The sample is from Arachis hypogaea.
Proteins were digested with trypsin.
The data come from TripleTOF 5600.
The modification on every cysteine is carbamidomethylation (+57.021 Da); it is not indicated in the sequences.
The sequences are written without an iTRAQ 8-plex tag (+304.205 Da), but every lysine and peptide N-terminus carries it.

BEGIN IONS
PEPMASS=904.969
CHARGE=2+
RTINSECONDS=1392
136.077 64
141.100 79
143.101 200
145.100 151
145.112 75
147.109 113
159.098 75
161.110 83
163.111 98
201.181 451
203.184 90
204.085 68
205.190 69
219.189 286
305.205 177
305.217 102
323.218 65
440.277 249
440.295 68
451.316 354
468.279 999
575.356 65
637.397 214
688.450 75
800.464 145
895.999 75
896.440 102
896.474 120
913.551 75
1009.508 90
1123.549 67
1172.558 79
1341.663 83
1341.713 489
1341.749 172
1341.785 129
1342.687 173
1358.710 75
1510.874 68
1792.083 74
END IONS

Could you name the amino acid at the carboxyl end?
K, that is, lysine.

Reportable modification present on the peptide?
None.

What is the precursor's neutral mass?
Multiplying (m/z − 1.00728) by 2 gives a neutral mass of 1807.923 Da.

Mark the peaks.
m/z 468.279: b1
m/z 1341.713: y8
m/z 451.316: y1
m/z 440.277: a1
m/z 637.397: y2
m/z 800.464: y3
m/z 896.474: prec-17(2+)
m/z 896.440: b5
m/z 1009.508: b6
m/z 1172.558: b7
m/z 895.999: prec-18(2+)
m/z 913.551: y4
m/z 136.077: Y immonium

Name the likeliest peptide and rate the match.
YPESDIYWK
Estimated confidence: 99%
Also possible: -

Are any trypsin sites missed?
No site was missed.

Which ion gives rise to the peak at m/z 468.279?
Ion b1 is the peak at m/z 468.279: the first residue (Y), charge 1+.

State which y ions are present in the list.
y1, y2, y3, y4 and y8.